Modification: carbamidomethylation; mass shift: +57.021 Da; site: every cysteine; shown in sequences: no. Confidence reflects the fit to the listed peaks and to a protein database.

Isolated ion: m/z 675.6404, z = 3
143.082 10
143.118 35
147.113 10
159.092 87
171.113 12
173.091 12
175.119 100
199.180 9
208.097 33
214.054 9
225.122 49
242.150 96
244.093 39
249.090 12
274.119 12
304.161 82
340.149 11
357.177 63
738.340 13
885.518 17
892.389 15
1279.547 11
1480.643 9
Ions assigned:
175.12: y1+
304.16: y2+
738.34: y6+
892.39: y14++
242.15: b2+
357.18: b3+
1279.55: y11-NH3+
225.12: b2-NH3+
340.15: b3-NH3+
244.09: int. QD
159.09: W immonium
Leading candidate: LQDWWTDADRSAFEER [90%]
Modifications: none
Theoretical neutral mass: 2023.9024 Da
Mass error: -1.5 ppm
Explained intensity: 76%
Bond coverage: 5 of 15
Neutral mass: 2023.899 Da
Order taken from the database: L1-Q2, W4-R10, S11-E14

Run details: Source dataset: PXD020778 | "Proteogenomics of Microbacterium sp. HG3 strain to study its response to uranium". The biological material was derived from Microbacterium sp. Sample details: strain: HG3. The proteins had been digested by trypsin. The data come from Q Exactive HF.